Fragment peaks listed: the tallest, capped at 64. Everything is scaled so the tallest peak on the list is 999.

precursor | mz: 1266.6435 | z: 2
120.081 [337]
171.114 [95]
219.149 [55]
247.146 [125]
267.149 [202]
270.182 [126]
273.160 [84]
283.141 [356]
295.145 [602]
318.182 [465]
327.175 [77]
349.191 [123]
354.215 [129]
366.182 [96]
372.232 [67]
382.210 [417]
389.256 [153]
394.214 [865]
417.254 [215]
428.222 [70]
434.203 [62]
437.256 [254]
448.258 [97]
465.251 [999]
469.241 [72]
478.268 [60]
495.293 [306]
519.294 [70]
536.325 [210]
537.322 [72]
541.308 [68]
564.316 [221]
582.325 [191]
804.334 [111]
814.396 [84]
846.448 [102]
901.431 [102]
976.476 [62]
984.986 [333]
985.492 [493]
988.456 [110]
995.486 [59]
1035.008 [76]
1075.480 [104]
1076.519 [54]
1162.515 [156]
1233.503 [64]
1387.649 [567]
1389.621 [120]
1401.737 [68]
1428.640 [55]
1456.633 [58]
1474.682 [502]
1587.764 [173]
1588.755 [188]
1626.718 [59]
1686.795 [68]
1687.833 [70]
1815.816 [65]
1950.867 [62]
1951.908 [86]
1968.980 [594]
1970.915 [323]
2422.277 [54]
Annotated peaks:
b4	465.251
b3	394.214
b2	295.145
y20	1968.980
y14	1387.649
y15	1474.682
y20++ isotope	985.492
internal FVA	318.182
internal VPGQ	382.210
internal PGQ	283.141
F immonium	120.081
y20++	984.986
internal PGQVI	495.293
a4	437.256
b5	564.316
a5	536.325
a2	267.149
internal PGQVIS	582.325
y16 isotope	1588.755
y16	1587.764
y12	1162.515
internal VAV	270.182
internal FV	247.146
y10	988.456
y11	1075.480
y9	901.431
b8	846.448
internal VA	171.114
y20-NH3	1951.908
y8	814.396
y3	327.175
y4	428.222
y17	1686.795
y5	541.308
y20-NH3++	976.476
internal FV-CO	219.149
Peptide call: FFVAVPGQVISPQSSSSGTDLTGDK(+8.01) (confidence 0.99)
Modifications: a heavy SILAC label on K25
Molecular formula: C105[13C]6H174N26[15N]2O39
Calculated monoisotopic mass: 2531.2635 Da
Precursor error: +3.5 ppm
Matched intensity: 79%
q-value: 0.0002
Protein: C-Jun-amino-terminal kinase-interacting protein 4 (SPAG9, O60271)
Species: Homo sapiens
Stretches of unproven order: P6-Q8, P12-Q13, G18-D20, G23-K25

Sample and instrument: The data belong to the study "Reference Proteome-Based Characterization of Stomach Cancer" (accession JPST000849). Sample origin: Homo sapiens. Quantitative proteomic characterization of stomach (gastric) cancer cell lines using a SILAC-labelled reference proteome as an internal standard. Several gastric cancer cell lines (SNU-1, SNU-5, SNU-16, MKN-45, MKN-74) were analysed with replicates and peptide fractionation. Sample details: strain: SNU-16; material: cells; health: stomach cancer; fraction: fraction 6. The proteins had been digested by trypsin. The instrument in this experiment was Q Exactive; ions were fragmented by HCD.